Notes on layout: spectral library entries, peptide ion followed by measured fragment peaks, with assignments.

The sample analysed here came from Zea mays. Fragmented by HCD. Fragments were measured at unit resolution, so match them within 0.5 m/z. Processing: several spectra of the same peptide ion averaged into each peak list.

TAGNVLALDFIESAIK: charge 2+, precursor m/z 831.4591
244.05 : 10
247.04 : 21
283.05 : 57
327.07 : 20 <b4-NH3>
331.18 : 13 <y3>
342.10 : 19
401.09 : 8
453.23 : 16
455.29 : 11
521.27 : 16
539.23 : 20 <b6-NH3>
560.17 : 15
645.28 : 15
660.38 : 15 <y6>
661.33 : 10
807.43 : 24 <y7>
864.44 : 19
922.46 : 47 <y8>
960.42 : 8
1002.50 : 21 <b10>
1035.53 : 56 <y9>
1036.54 : 33 <y9 M+1>
1106.56 : 100 <y10>
1107.57 : 56 <y10 M+1>
1219.63 : 99 <y11>
1220.64 : 67 <y11 M+1>
1318.74 : 19 <y12>
ID confidence: 99%

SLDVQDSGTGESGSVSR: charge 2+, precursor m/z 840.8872
201.08 : 37 <b2>
228.09 : 10
276.29 : 2
316.04 : 100 <b3>
343.09 : 10 <y3-H2O>
415.14 : 20 <b4>
416.15 : 6 <b4 M+1>
506.20 : 3
675.40 : 5
721.33 : 9 <y7>
778.33 : 30 <y8>
779.30 : 10 <y8 M+1>
936.38 : 42 <y10>
1006.44 : 5 <y11-NH3>
1023.38 : 60 <y11>
1024.39 : 28 <y11 M+1>
1121.40 : 7 <y12-NH3>
1138.40 : 73 <y12>
1139.40 : 32 <y12 M+1>
1248.51 : 8 <y13-H2O>
1249.45 : 20 <y13-NH3>
1250.44 : 7 <y13-NH3 M+1>
1266.49 : 54 <y13>
1267.47 : 27 <y13 M+1>
1268.60 : 11
1365.62 : 8 <y14>
1480.64 : 7 <y15>
1481.69 : 5 <y15 M+1>
ID confidence: 99%